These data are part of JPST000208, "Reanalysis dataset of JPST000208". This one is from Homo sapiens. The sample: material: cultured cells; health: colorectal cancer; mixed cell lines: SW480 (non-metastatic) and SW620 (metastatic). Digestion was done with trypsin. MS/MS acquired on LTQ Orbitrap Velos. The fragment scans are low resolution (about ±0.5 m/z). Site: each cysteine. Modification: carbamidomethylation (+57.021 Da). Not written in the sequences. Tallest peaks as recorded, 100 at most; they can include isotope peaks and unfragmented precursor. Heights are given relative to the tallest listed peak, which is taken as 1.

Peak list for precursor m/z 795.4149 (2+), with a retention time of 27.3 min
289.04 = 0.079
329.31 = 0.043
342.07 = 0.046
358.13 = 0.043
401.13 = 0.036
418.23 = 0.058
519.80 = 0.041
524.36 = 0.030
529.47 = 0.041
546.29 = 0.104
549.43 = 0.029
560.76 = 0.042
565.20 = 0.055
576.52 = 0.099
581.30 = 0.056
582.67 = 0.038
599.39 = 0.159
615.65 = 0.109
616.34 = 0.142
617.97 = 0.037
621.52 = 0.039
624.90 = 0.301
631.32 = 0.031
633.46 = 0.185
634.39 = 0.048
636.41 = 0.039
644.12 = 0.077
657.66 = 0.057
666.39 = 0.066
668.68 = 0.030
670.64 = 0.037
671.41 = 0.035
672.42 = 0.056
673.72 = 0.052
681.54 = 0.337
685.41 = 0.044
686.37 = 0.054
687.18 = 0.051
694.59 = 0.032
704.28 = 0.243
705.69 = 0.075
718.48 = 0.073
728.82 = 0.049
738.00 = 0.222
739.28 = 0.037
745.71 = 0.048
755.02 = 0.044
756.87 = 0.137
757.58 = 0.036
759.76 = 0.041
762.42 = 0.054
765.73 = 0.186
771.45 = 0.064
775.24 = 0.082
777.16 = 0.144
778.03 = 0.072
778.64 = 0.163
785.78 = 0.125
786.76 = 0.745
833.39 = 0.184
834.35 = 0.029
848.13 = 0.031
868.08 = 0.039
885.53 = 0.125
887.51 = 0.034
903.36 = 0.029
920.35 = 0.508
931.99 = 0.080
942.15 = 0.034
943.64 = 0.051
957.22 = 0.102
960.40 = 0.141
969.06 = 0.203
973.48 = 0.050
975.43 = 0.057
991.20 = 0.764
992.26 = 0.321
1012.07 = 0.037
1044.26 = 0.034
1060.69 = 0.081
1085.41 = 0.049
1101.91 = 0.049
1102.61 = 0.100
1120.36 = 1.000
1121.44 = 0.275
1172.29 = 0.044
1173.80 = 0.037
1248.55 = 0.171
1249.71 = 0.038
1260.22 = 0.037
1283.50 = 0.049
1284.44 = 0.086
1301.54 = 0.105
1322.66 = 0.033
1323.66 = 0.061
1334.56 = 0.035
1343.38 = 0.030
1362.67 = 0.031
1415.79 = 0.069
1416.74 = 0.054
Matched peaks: y2 289.04, y3 418.23, y4 546.29, y5 633.46, y6 704.28, y7 833.39, y8 920.35, y9 991.20, y10 1120.36, y11 1248.55, y11²⁺ 624.90, y12²⁺ 681.54, y13²⁺ 738.00, b3 342.07, b5 599.39, b9 957.22, b12 1301.54, b13 1415.79, y3-NH3 401.13, y6-H2O 686.37, y8-NH3 903.36, y9-H2O 973.48, b5-H2O 581.30, b7-H2O 739.28, b12-H2O 1283.50, b12-NH3 1284.44, p-H2O²⁺ 786.76, y5 M+1 634.39, y7 M+1 834.35, y9 M+1 992.26, y10 M+1 1121.44, y11 M+1 1249.71, b13 M+1 1416.74
Plausible peptides:
  DIIKEASEASKENR (very strong)
Formula: C65H112N20O26 | Theoretical neutral mass: 1588.8057 Da | Mass error: +6.0 ppm | Matched intensity: 61% | Backbone bonds with an ion: 13 of 13 | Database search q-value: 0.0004 | From protein: La-related protein 7 (LARP7, Q4G0J3) | Protein's organism: Homo sapiens | Precursor neutral mass: 1588.815 Da | Order not fixed by the main ion series: none